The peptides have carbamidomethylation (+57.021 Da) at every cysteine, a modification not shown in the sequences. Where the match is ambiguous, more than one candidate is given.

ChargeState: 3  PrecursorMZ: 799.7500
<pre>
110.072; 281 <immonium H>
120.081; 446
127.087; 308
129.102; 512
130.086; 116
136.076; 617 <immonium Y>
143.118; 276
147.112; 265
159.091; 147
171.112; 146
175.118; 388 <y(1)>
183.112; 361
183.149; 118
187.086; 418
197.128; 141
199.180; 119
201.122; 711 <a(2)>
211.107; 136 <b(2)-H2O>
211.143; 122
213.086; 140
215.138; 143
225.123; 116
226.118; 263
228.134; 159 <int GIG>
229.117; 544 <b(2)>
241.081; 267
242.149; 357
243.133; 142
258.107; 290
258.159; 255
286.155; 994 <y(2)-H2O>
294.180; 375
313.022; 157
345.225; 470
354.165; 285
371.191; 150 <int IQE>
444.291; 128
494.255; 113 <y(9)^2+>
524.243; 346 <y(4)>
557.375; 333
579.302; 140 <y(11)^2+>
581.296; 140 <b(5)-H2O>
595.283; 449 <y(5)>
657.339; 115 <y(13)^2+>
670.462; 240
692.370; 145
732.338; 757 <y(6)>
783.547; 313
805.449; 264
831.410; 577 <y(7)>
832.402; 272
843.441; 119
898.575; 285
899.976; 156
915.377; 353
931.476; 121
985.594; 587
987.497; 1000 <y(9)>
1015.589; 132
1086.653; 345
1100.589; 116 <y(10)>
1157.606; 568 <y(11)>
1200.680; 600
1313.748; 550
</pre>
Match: EVIQELEELGVGIGVVHAGYER with an M+1 precursor
Confidence: probable, 90%
Mods: none; Chemical formula: C106H170N28O35; Theoretical neutral mass: 2395.2383 Da; Bond coverage: 10 of 21; Protein match: DnaJ homolog subfamily C member 16 (DNAJC16, Q9Y2G8); Position in protein: 183-204; Organism: Homo sapiens

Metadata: The sample originates from Homo sapiens. Protease used: trypsin. Fragmentation by HCD.